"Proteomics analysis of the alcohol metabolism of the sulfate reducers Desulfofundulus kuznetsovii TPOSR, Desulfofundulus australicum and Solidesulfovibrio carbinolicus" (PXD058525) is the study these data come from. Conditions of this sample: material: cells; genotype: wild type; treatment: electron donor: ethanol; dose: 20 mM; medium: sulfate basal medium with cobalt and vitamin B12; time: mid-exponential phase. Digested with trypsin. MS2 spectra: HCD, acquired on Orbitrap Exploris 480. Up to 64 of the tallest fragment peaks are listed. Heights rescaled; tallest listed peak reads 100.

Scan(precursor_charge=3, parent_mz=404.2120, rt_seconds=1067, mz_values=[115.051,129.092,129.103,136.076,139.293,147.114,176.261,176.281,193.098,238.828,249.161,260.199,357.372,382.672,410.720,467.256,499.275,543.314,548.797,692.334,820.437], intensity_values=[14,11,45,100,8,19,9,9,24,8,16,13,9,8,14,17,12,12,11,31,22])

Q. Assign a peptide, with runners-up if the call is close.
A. GGYLKDGMELK
Confidence: 99%
Other contenders: none close

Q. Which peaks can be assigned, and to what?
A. 147.114: y1, 260.199: y2, 692.334: y6, 820.437: y7, 410.720: y7²⁺, 467.256: y8²⁺, 548.797: y9²⁺, 115.051: b2, 129.103: y1-H2O, 136.076: immonium Y

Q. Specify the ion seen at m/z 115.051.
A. m/z 115.051 is labelled b2, which refers to the first 2 residues (GG), charge 1+.